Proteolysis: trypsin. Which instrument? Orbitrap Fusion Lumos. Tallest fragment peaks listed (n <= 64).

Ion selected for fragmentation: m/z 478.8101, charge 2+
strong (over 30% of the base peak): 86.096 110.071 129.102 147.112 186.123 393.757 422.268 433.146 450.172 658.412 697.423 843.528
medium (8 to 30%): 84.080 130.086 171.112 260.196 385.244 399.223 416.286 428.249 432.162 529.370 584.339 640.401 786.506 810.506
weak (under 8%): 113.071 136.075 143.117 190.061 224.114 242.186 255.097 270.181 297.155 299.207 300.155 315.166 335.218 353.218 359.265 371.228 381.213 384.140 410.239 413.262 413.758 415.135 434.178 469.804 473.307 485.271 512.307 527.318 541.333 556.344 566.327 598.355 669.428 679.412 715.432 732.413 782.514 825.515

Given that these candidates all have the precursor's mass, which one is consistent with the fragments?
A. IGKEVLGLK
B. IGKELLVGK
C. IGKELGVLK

Answer C: IGKELGVLK. Matched ions (b and y): 15 for A, 13 for B and 17 for C.

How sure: firm
Fragment assignments: immonium K-NH3 = 84.080, immonium L/I = 86.096, y1-H2O = 129.102, y1-NH3 = 130.086, a2 = 143.117, y1 = 147.112, b2 = 171.112, internal-GK = 186.123, y2-H2O = 242.186, y2 = 260.196, internal-LGV = 270.181, internal-GKE-H2O = 297.155, b3 = 299.207, internal-ELG = 300.155, internal-GKE = 315.166, internal-KEL-H2O = 353.218, y3 = 359.265, internal-KEL = 371.228, y7-NH3^2 = 385.244, y7^2 = 393.757, internal-ELGV = 399.223, b4-H2O = 410.239, y8-H2O^2 = 413.262, y8-NH3^2 = 413.758, y4 = 416.286, y8^2 = 422.268, b4 = 428.249, precursor-H2O^2 = 469.804, y5 = 529.370, b5 = 541.333, b6 = 598.355, y6-H2O = 640.401, y6 = 658.412, a7 = 669.428, b7-H2O = 679.412, b7 = 697.423, a8 = 782.514, y7 = 786.506, b8 = 810.506, y8-H2O = 825.515, y8 = 843.528